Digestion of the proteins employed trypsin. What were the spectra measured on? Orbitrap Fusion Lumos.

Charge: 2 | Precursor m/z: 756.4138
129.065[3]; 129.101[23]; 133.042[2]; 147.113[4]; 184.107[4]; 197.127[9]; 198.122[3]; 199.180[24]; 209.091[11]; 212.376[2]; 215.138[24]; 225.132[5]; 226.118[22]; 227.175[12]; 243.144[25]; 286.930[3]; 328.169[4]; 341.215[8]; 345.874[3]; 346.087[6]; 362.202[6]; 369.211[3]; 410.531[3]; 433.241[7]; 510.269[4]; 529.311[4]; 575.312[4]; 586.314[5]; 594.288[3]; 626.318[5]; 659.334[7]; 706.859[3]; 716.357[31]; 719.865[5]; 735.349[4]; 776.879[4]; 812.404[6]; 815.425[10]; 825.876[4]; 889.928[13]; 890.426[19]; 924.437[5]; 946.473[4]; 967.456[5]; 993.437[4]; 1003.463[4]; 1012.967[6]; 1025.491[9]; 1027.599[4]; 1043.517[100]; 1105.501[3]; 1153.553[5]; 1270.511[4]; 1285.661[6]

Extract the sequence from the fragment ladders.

Given a precursor m/z of 756.4138 and a charge of 2+, the neutral mass equals 1510.813 Da.

y ions, from the C-terminus, starting at water plus a proton (19.018):
y1 147.113: +128.095 = K
y ion 362.202: +215.089 = a gap that may be N + T, or Q + S (this step gives no order)
y ion 433.241: +71.039 = A
y ion 659.334: +226.093 = a gap that may be E + P (this step gives no order)
y ion 716.357: +57.023 = G
y ion 815.425: +99.068 = V
y ion 946.473: +131.048 = M
y ion 1043.517: +97.044 = P
y ion 1285.661: +242.144 = a gap that may be E + L/I, or K + N (this step gives no order)
Subtract the last y ion from the whole peptide (MH+): 226.16 = a gap consistent with L/I + L/I

Start at 1.007 (a proton) and follow the b series from the N-terminus:
b2 227.175: +226.168 = a gap consistent with L/I + L/I
b3 341.215: +114.040 = N

Joining the ladders at b 341.215 and y 1043.517: 128.10 = K

These singly charged ions give only part of the sequence: <gap 226.168>NKPMVG<gap 226.093>A<gap 215.089>K.

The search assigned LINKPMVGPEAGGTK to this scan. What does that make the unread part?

LI accounts for the 226.168 gap (calc. 226.168).
PE accounts for the 226.093 gap (calc. 226.095).
GGT accounts for the 215.089 gap (calc. 215.091).
The whole peptide comes to 1510.818 Da, against 1510.813 measured.

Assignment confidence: near certain, 99%
Fragment assignments:
- y11, 1043.517
- y8, 716.357
- int(NK), 243.144
- a2, 199.180
- y1-H2O, 129.101
- b2, 227.175
- y9, 815.425
- b3, 341.215
- y5, 433.241
- y7, 659.334
- y13, 1285.661
- y4, 362.202
- y12++, 586.314
- y10, 946.473
- y1, 147.113
- int(PMV), 328.169
- int(AG), 129.065